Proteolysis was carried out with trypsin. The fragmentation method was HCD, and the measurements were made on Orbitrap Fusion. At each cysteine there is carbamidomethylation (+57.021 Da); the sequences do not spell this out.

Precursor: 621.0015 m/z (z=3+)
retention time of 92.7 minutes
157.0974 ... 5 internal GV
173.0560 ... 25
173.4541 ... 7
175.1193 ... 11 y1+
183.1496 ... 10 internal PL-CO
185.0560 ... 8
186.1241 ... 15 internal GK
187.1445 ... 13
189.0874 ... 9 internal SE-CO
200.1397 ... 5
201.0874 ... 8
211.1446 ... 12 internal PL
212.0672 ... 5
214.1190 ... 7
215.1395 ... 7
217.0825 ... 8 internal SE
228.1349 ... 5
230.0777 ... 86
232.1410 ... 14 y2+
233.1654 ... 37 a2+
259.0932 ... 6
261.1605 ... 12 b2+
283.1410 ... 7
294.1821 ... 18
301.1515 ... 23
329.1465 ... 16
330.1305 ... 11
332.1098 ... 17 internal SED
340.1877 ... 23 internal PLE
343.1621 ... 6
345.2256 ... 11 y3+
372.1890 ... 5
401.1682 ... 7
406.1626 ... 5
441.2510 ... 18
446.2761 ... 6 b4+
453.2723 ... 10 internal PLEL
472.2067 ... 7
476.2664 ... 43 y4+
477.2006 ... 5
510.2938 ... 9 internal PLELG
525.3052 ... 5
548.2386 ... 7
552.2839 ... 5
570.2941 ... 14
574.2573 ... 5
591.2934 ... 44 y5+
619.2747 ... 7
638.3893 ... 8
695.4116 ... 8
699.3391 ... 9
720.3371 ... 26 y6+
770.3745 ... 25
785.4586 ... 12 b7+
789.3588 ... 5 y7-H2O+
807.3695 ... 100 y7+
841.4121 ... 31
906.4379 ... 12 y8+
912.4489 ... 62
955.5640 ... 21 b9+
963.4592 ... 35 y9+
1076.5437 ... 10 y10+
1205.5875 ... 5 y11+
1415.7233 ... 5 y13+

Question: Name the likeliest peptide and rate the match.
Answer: FLGKPLELGVSEDMIGR [99%]
Looks chimeric with: DGGVAAAEEFFK, 2+, precursor 620.80. Ions: 173.06 is b2+; 230.08 is b3+; 294.18 is y2+; 329.15 is b4+; 441.25 is y3+; 570.29 is y4+; 699.34 is y5+; 770.37 is y6+; 841.41 is y7+; 912.45 is y8+